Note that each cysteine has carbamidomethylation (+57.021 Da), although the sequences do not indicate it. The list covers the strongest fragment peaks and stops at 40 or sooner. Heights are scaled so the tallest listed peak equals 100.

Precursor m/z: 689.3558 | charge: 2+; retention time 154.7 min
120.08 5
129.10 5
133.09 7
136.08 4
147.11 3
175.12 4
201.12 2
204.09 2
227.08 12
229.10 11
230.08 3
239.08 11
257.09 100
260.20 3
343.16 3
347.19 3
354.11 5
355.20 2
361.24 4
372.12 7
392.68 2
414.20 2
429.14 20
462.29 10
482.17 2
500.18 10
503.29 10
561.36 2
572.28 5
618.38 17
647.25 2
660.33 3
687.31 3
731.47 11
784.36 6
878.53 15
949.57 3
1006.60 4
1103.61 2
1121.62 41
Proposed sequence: unassigned

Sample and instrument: Source organism: Homo sapiens. Experimental condition: material: intervertebral disc; extract: 4M guanidine hydrochloride extract, tryptic peptides; fraction: high pH reversed-phase fraction 2. Digest: trypsin. Spectra were recorded on Orbitrap Fusion Lumos using HCD fragmentation.